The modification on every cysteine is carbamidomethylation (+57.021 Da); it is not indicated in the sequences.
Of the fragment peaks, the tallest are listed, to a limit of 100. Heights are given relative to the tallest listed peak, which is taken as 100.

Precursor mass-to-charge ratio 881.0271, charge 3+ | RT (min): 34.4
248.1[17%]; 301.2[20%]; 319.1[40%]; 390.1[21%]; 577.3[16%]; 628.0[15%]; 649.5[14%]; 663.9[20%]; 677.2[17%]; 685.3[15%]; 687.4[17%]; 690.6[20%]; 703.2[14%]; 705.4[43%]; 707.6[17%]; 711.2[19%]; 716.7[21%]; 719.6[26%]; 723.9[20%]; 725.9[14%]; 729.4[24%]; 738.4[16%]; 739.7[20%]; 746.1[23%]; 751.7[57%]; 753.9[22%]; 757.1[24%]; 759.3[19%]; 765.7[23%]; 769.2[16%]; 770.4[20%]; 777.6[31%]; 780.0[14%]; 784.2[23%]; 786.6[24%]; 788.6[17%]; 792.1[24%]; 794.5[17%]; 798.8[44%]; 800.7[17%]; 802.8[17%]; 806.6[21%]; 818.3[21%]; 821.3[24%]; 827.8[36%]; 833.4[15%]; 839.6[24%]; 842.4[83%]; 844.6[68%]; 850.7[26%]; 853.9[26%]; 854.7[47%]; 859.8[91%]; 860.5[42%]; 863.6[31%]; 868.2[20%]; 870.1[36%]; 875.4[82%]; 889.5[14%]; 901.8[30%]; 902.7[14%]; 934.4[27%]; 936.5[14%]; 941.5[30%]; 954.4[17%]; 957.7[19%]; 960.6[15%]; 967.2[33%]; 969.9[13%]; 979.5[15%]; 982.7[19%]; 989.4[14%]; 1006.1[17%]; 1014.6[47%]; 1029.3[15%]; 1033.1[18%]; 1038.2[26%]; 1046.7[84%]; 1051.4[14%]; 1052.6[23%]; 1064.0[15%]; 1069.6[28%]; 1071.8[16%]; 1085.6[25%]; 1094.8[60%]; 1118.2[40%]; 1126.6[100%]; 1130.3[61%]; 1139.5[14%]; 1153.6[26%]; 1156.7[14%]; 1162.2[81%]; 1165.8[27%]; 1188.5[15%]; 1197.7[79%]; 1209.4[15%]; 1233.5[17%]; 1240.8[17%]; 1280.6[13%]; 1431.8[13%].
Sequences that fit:
- CSAACCEDGKASM[+15.9949]QQVHQCIER, 99%
PTMs: oxidation on M13
Formula: C100H165N35O39S5
Theoretical neutral mass: 2640.0607 Da
Precursor error: -0.5 ppm
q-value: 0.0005
From protein: Protein FAM136A (FAM136A, A0ABM5EQ42)
Residues: 43-64
Protein's organism: Pogona vitticeps
Measured neutral mass: 2640.059 Da
Peaks accounted for:
248.1 → b2+
301.2 → b3-H2O+
319.1 → b3+
577.3 → y4+
649.5 → b12++
705.4 → y5+
716.7 → y11++
751.7 → y12++ or y18+++
798.8 → y20+++
827.8 → y21+++
842.4 → y6+
844.6 → y14++
875.4 → prec-H2O+++
941.5 → y7+
1033.1 → b18++
1046.7 → y17++
1069.6 → y8+
1126.6 → y18++
1139.5 → b10+
1162.2 → y19++
1197.7 → y9+ or y20++
1431.8 → y11+

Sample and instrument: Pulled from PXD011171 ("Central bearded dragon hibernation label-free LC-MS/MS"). Organism of origin: Pogona vitticeps. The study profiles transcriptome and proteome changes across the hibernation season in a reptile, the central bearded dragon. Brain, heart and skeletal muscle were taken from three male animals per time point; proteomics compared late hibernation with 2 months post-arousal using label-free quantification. The sample was digested using trypsin. Instrument: Orbitrap Fusion Lumos. MS2 resolution: low (0.5 m/z tolerance).